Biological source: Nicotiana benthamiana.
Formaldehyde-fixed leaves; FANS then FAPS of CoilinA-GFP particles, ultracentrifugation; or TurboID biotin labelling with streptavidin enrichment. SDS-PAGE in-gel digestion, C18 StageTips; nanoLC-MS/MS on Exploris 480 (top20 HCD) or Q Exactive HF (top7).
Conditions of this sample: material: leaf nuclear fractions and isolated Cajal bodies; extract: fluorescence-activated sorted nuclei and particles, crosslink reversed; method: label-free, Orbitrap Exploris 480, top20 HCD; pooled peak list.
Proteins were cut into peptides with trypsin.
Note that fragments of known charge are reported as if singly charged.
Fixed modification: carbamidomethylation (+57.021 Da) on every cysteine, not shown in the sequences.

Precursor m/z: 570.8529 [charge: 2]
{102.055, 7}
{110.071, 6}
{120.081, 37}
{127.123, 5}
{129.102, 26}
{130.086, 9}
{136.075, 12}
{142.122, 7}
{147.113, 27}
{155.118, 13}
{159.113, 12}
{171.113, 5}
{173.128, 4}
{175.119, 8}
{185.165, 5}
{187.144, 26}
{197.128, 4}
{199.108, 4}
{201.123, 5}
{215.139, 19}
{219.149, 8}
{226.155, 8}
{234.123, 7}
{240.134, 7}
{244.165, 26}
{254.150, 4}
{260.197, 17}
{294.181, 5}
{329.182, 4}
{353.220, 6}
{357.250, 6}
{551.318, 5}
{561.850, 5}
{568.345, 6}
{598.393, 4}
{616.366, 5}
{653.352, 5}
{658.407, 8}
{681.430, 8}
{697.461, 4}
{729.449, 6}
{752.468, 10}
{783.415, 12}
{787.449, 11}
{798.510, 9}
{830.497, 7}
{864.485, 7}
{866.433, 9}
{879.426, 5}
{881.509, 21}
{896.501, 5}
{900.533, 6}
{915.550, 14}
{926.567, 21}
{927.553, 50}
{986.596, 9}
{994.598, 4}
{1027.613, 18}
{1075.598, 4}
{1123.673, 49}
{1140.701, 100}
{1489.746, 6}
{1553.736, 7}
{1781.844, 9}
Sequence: ITGATVQILPK (0.50); else LTGATVQILPK (0.50)
Mass alone cannot separate the I and L versions.
Peak identities under the best match:
y_1-H2O	129.102
y_1-NH3	130.086
y_1	147.113
a_2	187.144
b_2-H2O	197.128
b_2	215.139
y_2-H2O	226.155
y_2	244.165
b_3-H2O	254.150
internal TVQ	329.182
y_3	357.250
precursor-H2O 2+	561.850
y_5	598.393
y_6	697.461
y_7	798.510
y_9	926.567
b_10	994.598
y_10	1027.613
precursor	1140.701